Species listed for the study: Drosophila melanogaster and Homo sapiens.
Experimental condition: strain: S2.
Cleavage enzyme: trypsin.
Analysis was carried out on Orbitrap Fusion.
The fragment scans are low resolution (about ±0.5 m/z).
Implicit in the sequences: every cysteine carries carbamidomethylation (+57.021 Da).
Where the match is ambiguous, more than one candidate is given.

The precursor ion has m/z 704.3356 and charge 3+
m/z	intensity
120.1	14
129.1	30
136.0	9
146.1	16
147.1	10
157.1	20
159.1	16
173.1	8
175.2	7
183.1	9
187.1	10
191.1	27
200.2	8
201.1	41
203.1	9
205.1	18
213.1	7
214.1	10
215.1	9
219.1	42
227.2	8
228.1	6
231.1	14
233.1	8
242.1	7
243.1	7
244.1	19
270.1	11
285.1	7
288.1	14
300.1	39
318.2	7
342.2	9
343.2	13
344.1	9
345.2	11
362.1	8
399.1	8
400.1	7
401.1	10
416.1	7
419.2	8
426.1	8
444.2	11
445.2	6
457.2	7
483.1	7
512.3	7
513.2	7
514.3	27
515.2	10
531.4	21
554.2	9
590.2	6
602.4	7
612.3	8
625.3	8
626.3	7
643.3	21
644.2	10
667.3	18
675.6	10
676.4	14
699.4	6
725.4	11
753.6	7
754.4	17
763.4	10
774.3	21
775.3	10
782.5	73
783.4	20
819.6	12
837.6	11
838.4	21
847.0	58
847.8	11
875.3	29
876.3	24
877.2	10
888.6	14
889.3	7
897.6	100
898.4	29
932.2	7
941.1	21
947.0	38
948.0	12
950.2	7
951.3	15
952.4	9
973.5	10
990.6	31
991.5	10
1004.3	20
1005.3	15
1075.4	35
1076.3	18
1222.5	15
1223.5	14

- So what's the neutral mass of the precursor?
  (m/z − 1.00728) × 3 = 2109.985 Da.

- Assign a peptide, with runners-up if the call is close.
  MSVTEGGVQFAETMEGGRPK [99%]

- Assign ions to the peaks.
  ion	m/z
y17^2	897.6
y15^2	782.5
y16^2	847.0
b2	219.1
b3-H2O	300.1
y18^2	947.0
y10	1075.4
y19^2	990.6
y1-H2O	129.1
y8	875.3
a2	191.1
y5	514.3
y7	774.3
y6	643.3
y9	1004.3
y2	244.1
y10 13C	1076.3
y11	1222.5
y9 13C	1005.3
imm. F	120.1
y11 13C	1223.5
y13^2	725.4
y7 13C	775.3
y5 13C	515.2
b4-H2O	401.1
b11^2	554.2
b4	419.2
b9	889.3
y4	457.2
b3	318.2

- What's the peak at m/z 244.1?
  m/z 244.1 is labelled y2, which refers to the last 2 residues (PK), charge 1+.

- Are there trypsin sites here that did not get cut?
  None were missed.

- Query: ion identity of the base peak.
  The annotation at m/z 897.6 is y17^2, which stands for the last 17 residues (TEGGVQFAETMEGGRPK), charge 2+.

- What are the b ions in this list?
  b2, b3, b4, b9 and b11.